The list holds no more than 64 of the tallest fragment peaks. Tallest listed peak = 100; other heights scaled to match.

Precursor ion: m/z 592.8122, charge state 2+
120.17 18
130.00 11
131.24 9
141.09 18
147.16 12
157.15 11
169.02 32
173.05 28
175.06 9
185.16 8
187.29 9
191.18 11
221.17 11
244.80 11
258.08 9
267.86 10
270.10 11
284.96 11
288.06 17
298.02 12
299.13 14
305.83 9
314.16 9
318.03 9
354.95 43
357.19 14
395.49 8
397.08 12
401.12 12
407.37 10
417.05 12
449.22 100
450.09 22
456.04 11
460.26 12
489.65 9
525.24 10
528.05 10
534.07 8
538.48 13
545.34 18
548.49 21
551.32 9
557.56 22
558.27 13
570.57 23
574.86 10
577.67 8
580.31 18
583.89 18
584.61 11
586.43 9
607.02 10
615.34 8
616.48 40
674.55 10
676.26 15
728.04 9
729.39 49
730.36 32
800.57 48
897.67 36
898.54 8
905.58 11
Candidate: DGDPALAGDLLK (confidence 99%)
Mods: none | Theoretical neutral mass: 1183.6085 Da | Precursor mass error: +1.2 ppm | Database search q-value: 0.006 | Protein's organism: Methylorubrum extorquens | Precursor neutral mass: 1183.610 Da
Marked peaks:
147.16	y1
173.05	b2
270.10	b3-H2O
288.06	b3
357.19	a4
449.22	y9 2+
456.04	b5
545.34	y5
551.32	b6-H2O
583.89	parent-H2O 2+
616.48	y6
729.39	y7
800.57	y8
897.67	y9
898.54	y9 M+1

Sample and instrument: Sample origin: Methylorubrum extorquens PA1. Sample conditions: strain: PA1; material: bacterial cells; setting: in planta (Arabidopsis thaliana phyllosphere). Enzyme used for proteolysis: trypsin. Spectra were recorded on Orbitrap Fusion using HCD fragmentation. The fragment scans are low resolution (about ±0.5 m/z).